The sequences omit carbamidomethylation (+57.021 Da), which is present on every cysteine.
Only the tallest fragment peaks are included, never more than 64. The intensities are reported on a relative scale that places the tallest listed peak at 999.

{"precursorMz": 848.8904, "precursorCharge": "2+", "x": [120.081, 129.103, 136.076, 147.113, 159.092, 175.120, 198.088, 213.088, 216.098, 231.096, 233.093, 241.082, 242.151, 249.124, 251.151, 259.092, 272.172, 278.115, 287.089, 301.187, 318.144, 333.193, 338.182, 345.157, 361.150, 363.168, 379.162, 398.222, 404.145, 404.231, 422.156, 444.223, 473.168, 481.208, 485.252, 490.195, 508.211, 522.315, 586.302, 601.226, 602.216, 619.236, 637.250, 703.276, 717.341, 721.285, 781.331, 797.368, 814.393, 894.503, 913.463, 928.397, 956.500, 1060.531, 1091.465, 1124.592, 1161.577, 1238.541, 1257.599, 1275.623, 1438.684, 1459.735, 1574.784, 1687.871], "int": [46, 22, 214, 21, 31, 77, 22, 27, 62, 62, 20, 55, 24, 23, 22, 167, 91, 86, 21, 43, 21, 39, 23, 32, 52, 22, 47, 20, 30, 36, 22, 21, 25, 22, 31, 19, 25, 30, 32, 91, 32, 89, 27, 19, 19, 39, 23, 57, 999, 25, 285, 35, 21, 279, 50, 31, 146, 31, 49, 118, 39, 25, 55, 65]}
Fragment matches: 175.120: y1, 338.182: y2, 485.252: y3, 586.302: y4, 717.341: y5, 814.393: y6, 913.463: y7, 1060.531: y8, 1161.577: y9, 1275.623: y10, 1438.684: y11, 259.092: b2, 422.156: b3, 637.250: b5, 797.368: y6-NH3, 241.082: b2-H2O, 404.145: b3-H2O, 619.236: b5-H2O, 231.096: a2, 198.088: int. NT-H2O, 216.098: int. NT, 249.124: int. TF, 278.115: int. YN, 345.157: int. NTF-H2O, 361.150: int. YNT-H2O, 363.168: int. NTF, 379.162: int. YNT, 120.081: imm. F, 136.076: imm. Y
Match: EEYNTFVPMTFYR
Posterior probability: 0.99
Chemical formula: C79H109N17O23S
Precursor mass error: +3.5 ppm
Share of listed intensity explained: 73%
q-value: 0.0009
Protein: Aminotransferase class V domain-containing protein (SMACR_07302, A0A8S8ZNT8)
Neutral mass: 1695.766 Da
Order taken from the database: none

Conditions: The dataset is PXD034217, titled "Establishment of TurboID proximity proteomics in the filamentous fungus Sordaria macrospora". The sample was obtained from Sordaria macrospora. Sample details: material: mycelium; medium: Sordaria Westergaard's medium with 50 nM biotin and 40 mg/L arginine; time: 4 days growth; treatment: biotin boost 10 µM, 30 min; extract: biotin affinity purification (Strep-Tactin). Digestion enzyme: trypsin. What were the spectra measured on? Q Exactive HF. The software merged each recognised isotope cluster into one peak at charge 1.